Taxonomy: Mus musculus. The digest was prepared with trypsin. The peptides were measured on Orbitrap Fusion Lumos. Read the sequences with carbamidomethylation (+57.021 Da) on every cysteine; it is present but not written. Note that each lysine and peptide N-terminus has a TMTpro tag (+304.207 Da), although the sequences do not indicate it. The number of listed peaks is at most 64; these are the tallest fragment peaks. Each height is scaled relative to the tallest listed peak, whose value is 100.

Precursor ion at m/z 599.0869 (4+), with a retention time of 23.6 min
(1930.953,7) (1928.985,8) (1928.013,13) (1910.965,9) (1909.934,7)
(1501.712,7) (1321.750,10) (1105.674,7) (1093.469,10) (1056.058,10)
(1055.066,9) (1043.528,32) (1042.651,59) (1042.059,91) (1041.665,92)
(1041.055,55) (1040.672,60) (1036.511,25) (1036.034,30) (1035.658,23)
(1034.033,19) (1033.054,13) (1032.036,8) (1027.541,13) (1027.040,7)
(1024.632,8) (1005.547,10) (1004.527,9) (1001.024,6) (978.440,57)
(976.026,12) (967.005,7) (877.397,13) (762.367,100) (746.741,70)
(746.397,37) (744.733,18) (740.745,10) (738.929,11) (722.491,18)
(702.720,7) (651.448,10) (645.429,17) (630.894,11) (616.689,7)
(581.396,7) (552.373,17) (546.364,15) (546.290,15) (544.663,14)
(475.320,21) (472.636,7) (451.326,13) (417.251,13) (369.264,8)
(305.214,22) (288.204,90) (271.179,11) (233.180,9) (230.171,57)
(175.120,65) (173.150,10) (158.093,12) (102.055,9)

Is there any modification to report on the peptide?
No modifications to list.

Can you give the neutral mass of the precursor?
Computed: 2392.318 Da. Method: (m/z − 1.00728) × 4.

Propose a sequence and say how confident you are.
KMKDTDSEEEIR
How sure: 0.99

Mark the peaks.
imm. E: 102.055
y1-17: 158.093
y1: 175.120
y2-17: 271.179
y2: 288.204
intact tag: 305.214
b1^2: 369.264
y3: 417.251
b4^3: 472.636
b6^3: 544.663
y4: 546.290
b8^3: 616.689
b10^3: 702.720
y6: 762.367
y7: 877.397
y8: 978.440
y9: 1093.469

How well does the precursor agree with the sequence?
The error is +4.0 ppm, given a calculated m/z of 599.0845.

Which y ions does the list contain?
y1, y2, y3, y4, y6, y7, y8 and y9.